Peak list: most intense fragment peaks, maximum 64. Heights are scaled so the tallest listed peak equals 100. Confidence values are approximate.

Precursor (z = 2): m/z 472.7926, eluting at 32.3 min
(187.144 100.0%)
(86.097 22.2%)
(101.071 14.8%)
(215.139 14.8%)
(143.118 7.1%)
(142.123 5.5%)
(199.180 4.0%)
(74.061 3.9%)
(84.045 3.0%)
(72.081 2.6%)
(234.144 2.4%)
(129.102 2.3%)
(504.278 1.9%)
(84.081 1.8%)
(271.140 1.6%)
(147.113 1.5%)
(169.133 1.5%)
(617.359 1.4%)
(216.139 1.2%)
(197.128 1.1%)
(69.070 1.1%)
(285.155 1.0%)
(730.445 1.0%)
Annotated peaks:
m/z 72.081: imm V
m/z 74.061: a1
m/z 84.081: imm K-NH3
m/z 86.097: imm L/I
m/z 129.102: y1-H2O
m/z 147.113: y1
m/z 187.144: a2
m/z 197.128: b2-H2O
m/z 215.139: b2
m/z 234.144: y2
m/z 271.140: internal-NGV
m/z 285.155: internal-ING
m/z 504.278: y5
m/z 617.359: y6
m/z 730.445: y7
Top candidate: TIIINGVSK
Certainty: almost certain, 99%
PTMs: none
Theoretical neutral mass: 943.5702 Da
Matched intensity: 81%
Bonds covered: 5 of 8
Protein match: Aminotransferase (BG04_3691, A0A0B6AX63)
Residues: 229-237
Neutral mass: 943.571 Da
Order taken from the database: T1-I2, N5-V7

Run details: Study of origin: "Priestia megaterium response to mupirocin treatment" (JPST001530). The origin of the sample is Priestia megaterium NBRC 15308 = ATCC 14581. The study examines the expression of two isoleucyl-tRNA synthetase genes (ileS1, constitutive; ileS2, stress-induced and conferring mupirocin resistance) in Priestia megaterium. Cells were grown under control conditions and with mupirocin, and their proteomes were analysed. Sample details: strain: NBRC 15308 (ATCC 14581). Proteins were digested with trypsin. Acquisition was done on Q Exactive.